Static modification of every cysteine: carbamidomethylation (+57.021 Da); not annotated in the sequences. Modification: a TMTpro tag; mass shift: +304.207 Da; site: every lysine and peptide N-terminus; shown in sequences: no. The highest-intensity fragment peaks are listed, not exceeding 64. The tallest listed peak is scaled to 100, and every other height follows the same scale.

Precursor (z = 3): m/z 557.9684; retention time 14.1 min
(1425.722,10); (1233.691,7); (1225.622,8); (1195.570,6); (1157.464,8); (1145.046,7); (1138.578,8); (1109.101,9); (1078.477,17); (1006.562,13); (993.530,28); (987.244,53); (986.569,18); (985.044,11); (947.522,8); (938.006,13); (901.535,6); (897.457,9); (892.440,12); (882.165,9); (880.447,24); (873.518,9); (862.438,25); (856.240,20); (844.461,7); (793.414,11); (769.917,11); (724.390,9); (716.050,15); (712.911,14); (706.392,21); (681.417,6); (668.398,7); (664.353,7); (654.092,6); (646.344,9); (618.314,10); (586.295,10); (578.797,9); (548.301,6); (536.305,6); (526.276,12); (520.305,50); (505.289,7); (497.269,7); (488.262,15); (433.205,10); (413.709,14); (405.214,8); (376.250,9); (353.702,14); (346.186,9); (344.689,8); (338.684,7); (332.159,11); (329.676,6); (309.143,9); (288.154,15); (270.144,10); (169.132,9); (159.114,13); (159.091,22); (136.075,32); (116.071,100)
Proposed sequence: ASGWSSIYSVTIP [confident, 99%]
PTMs: only the fixed ones; Calculated mass: 1670.8840 Da; Intensity explained: 39%; Organism: Homo sapiens; Observed mass: 1670.883 Da
Interpreted peaks:
y1: 116.071
immonium Y: 136.075
immonium W: 159.091
int SSI-H2O: 270.144
int SSI: 288.154
b1: 376.250
b3: 520.305
b5: 793.414
b6-H2O: 862.438
b6: 880.447
b7: 993.530
b8-H2O: 1138.578
b9-H2O: 1225.622
b11-H2O: 1425.722

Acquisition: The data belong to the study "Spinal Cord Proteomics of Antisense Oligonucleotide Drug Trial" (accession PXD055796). Origin (species): Homo sapiens. Proteolysis was carried out with trypsin. Instrument: Orbitrap Astral; fragmentation: HCD.